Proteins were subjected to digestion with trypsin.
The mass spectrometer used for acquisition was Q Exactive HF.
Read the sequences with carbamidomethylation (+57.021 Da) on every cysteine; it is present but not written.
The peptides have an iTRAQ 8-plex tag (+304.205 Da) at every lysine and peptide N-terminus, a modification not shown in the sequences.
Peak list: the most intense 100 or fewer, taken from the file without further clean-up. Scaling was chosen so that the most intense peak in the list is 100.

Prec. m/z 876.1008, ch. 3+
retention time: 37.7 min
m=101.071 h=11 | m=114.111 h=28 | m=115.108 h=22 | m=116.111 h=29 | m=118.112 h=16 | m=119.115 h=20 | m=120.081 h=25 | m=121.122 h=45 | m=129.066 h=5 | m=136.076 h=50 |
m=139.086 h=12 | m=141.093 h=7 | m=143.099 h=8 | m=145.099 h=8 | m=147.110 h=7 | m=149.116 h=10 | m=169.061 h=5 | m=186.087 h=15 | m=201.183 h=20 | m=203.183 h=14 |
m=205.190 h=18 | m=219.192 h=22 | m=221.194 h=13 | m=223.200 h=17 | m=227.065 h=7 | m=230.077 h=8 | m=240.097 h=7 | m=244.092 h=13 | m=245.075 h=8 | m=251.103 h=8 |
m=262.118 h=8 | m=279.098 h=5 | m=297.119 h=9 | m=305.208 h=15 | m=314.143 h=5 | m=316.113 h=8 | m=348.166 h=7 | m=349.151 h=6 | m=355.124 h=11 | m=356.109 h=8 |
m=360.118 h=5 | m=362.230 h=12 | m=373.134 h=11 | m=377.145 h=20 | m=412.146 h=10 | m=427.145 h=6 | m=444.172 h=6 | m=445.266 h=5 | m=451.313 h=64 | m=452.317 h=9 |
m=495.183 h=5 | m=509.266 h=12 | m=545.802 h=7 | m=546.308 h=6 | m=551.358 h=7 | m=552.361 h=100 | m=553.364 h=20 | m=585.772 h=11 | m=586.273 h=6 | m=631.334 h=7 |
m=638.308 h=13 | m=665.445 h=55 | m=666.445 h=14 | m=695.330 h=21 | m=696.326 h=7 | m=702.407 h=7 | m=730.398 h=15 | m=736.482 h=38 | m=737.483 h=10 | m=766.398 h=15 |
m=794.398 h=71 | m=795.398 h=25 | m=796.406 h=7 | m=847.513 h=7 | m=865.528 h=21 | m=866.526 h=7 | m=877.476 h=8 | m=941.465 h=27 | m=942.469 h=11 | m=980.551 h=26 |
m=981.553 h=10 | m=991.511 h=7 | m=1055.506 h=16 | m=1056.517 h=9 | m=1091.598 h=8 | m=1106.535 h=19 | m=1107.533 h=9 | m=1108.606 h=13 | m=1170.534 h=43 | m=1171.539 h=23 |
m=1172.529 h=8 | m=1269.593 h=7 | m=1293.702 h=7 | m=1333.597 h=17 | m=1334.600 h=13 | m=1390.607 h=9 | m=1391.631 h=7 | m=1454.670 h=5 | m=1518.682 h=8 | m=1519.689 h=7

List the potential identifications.
GM[Oxidation]EGVFNDYGQQDEALTK
Certainty: very strong

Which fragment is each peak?
552.361 = y2 | 794.398 = b5 | 451.313 = y1 | 665.445 = y3 | 136.076 = Y immonium | 121.122 = reporter | 1170.534 = b8 | 736.482 = y4 | 116.111 = reporter | 114.111 = reporter | 941.465 = b6 | 980.551 = y6 | 795.398 = b5 isotope | 1171.539 = b8 isotope | 115.108 = reporter | 695.330 = b4 | 865.528 = y5 | 377.145 = int FND | 553.364 = y2 isotope | 119.115 = reporter | 1106.535 = b8-CH4SO | 1333.597 = b9 | 1055.506 = b7 | 118.112 = reporter | 766.398 = a5 | 730.398 = b5-CH4SO | 186.087 = int GQ | 305.208 = tag ion | 666.445 = y3 isotope | 1334.600 = b9 isotope | 244.092 = int QD | 1108.606 = y7 | 638.308 = b3 | 509.266 = b2 | 362.230 = b1 | 942.469 = b6 isotope | 355.124 = int QDE-H2O | 101.071 = Q immonium | 373.134 = int QDE | 981.553 = y6 isotope | 737.483 = y4 isotope | 452.317 = y1 isotope | 1107.533 = b8-CH4SO isotope | 1390.607 = b10 | 1056.517 = b7 isotope | 230.077 = int ND | 1518.682 = b11 | 316.113 = int DEA | 251.103 = int DY-CO | 262.118 = int FN | 245.075 = int DE | 866.526 = y5 isotope | 1519.689 = b11 isotope | 1269.593 = b9-CH4SO | 847.513 = y5-H2O | 631.334 = b4-CH4SO | 227.065 = int DE-H2O | 991.511 = b7-CH4SO | 545.802 = y7-H2O 2+ | 796.406 = b5 2nd isotope | 349.151 = int YGQ | 444.172 = int QDEA | 546.308 = y7-H2O 2+ isotope | 1454.670 = b11-CH4SO | 314.143 = int GQQ | 445.266 = b2-CH4SO | 279.098 = int DY

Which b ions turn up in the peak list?
b1, b2, b3, b4, b5, b6, b7, b8, b9, b10 and b11.

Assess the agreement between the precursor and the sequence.
The calculated m/z comes out at 876.1020, for an error of -1.4 ppm.

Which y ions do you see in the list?
y1, y2, y3, y4, y5, y6 and y7.

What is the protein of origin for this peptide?
Tetraspanin (C7M84_010171, A0A0P0C4Q7), residues 113 to 130.